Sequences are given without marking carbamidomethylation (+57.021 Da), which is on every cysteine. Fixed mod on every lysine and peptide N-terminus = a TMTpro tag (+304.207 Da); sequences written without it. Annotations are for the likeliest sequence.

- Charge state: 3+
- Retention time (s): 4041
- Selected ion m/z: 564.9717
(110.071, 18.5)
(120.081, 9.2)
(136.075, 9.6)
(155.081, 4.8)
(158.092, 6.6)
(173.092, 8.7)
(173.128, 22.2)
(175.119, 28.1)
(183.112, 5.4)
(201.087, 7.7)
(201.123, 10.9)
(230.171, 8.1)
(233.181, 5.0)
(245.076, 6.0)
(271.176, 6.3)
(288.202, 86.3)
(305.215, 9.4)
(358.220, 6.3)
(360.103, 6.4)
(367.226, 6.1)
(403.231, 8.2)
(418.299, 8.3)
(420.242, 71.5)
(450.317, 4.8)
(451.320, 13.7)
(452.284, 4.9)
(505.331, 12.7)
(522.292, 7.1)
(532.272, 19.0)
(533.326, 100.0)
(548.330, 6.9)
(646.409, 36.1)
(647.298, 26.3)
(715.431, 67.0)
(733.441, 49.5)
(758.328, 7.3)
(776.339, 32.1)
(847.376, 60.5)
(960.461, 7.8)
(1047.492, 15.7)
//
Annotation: 175.119 -> y1 +R; 288.202 -> y2 +L; 403.231 -> y3 +D; 532.272 -> y4 +E; 647.298 -> y5 +D; 776.339 -> y6 +E; 847.376 -> y7 +A; 960.461 -> y8 +I; 1047.492 -> y9 +S; 420.242 -> b1 +D; 533.326 -> b2 +I; 646.409 -> b3 +I; 733.441 -> b4 +S; 158.092 -> y1-NH3; 271.176 -> y2-NH3; 758.328 -> y6-H2O; 715.431 -> b4-H2O; 505.331 -> a2; 173.092 -> internal AE-CO; 173.128 -> internal IS-CO; 183.112 -> internal IS-H2O; 201.087 -> internal AE; 201.123 -> internal IS; 245.076 -> internal ED; 360.103 -> internal DED; 305.215 -> tag ion
Potential peptides: {"DIISIAEDEDLR": "99%"}
PTMs: only the fixed ones
Molecular formula: C66[13C]7H122N16[15N]2O27
Matched intensity: 86%
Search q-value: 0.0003
Source protein: X-ray repair cross-complementing protein 6 (XRCC6, P12956)
Residues: 219-230
Protein's organism: Homo sapiens
Residues whose order the peaks leave open: none

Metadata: The sample was obtained from Homo sapiens. Conditions of this sample: material: cells. Digestion of the proteins employed trypsin. The fragmentation method was HCD.